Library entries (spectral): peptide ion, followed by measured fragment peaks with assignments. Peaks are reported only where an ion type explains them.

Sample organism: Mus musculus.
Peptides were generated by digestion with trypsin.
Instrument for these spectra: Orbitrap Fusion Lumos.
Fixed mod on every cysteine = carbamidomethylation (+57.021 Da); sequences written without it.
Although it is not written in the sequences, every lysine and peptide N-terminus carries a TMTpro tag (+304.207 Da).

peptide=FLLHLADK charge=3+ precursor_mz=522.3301
<pre>
110.0717[100] "immonium H"
120.0813[10] "immonium F"
223.1557[6] "int LH-CO"
251.1512[6] "int LH"
305.2166[9] "intact tag"
408.2603[3] "b4^2"
424.2939[3] "a1"
437.2166[2] "int HLAD"
451.3232[23] "y1"
452.2818[21] "b1"
537.3757[5] "a2"
548.3513[2] "y7-H2O^2"
565.3688[36] "b2"
637.3842[14] "y3"
650.4601[4] "a3"
678.4551[36] "b3"
750.4642[8] "y4"
815.5137[2] "b4"
</pre>
Conf.: firm, 99%

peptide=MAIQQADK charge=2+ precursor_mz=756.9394
<pre>
305.2166[50] "intact tag"
408.2605[30] "a1"
436.2561[81] "b1"
451.3227[49] "y1"
479.2982[19] "a2"
507.2959[100] "b2"
566.3497[21] "y2"
620.3763[51] "b3"
637.3944[32] "y3"
748.4347[43] "b4"
765.4447[30] "y4"
876.4901[33] "b5"
893.5134[18] "y5"
1062.5615[21] "b7"
</pre>
Conf.: firm, 99%

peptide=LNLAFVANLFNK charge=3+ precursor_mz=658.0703
<pre>
120.0813[92] "immonium F"
158.0936[3] "int AN-CO"
171.1139[4] "int VA"
186.0881[7] "int AN"
200.1406[6] "int NL-CO"
219.1510[5] "int FV-CO"
228.1351[4] "int NL"
247.1447[3] "int FV"
285.1561[3] "int VAN"
299.1718[3] "int NLA"
305.2153[12] "intact tag"
318.1849[3] "int AFV"
390.3073[3] "a1"
418.3021[10] "b1"
451.3207[22] "y1"
532.3438[38] "b2"
548.3408[4] "y2-NH3"
565.3663[27] "y2"
617.4342[8] "a3"
645.4285[43] "b3"
688.4711[5] "a4"
712.4338[22] "y3"
716.4649[100] "b4"
835.5344[7] "a5"
863.5345[52] "b5"
962.6049[5] "b6"
1033.6495[3] "b7"
</pre>
Conf.: firm, 99%